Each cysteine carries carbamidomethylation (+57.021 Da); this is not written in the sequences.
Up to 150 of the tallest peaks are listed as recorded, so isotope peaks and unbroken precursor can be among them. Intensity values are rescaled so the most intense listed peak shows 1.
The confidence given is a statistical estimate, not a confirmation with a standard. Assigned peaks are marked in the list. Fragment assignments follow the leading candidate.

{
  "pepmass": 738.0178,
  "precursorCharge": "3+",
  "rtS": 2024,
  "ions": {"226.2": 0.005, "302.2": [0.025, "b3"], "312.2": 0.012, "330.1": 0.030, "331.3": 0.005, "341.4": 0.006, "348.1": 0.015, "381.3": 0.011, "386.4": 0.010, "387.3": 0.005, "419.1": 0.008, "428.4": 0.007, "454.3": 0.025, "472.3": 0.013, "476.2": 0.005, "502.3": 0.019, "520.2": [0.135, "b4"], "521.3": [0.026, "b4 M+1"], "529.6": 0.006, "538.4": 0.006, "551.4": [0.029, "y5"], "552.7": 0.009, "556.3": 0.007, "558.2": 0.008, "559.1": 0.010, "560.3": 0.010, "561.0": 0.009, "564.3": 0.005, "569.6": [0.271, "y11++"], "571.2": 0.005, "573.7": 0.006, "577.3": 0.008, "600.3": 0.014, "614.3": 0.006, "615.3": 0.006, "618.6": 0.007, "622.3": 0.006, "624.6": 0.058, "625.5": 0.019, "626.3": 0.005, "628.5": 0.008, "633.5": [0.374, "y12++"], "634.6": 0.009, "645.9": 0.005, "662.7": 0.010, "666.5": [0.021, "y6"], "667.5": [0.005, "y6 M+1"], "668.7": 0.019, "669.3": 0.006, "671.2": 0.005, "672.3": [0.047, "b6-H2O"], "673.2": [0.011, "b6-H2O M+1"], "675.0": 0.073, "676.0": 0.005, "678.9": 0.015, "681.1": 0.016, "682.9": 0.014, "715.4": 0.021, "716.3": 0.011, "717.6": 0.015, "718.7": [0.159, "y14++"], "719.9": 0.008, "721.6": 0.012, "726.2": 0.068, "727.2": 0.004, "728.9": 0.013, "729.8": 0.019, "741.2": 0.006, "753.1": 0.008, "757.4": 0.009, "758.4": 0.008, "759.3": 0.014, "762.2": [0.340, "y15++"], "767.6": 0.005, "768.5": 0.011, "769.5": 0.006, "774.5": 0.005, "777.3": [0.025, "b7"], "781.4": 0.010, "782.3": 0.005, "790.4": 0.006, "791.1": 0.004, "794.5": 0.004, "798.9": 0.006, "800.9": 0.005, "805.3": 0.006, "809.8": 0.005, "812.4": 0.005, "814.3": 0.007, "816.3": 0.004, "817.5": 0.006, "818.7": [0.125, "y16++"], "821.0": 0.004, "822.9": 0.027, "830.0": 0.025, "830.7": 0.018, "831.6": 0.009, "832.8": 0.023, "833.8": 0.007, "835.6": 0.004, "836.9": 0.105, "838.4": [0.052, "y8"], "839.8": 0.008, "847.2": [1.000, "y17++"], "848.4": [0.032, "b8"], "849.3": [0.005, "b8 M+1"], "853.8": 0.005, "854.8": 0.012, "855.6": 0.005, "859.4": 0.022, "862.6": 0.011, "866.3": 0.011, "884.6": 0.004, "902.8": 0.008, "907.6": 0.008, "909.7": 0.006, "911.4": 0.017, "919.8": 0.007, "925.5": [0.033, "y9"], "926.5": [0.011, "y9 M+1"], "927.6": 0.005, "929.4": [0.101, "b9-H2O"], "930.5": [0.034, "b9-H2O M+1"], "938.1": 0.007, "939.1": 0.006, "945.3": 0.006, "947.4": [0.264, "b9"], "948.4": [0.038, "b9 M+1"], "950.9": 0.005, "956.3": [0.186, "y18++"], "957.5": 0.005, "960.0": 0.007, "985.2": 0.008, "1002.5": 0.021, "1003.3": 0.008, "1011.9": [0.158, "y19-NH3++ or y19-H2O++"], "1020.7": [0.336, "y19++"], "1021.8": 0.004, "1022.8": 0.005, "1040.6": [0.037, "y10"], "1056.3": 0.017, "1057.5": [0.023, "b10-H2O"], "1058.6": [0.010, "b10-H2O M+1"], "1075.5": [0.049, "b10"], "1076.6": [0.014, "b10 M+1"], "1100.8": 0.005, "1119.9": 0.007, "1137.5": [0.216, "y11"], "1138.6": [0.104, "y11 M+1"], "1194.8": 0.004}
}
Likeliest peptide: TAEW(+31.99)GLSAVKPDSGDDGISFK, 90%
Modified residues: dioxidation on W4
Molecular formula: C96H146N24O36
Theoretical neutral mass: 2211.0332 Da
Mass error: -0.7 ppm
Backbone bonds with an ion: 14 of 20
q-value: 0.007
Measured neutral mass: 2211.032 Da
Residues whose order the peaks leave open: T1-A2, G14-D15, G17-K21

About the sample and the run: Taxon: Arabidopsis thaliana. Digestion enzyme: trypsin. Instrument and fragmentation method: LTQ Orbitrap, CID. Expect fragment mass errors of up to 0.5 m/z.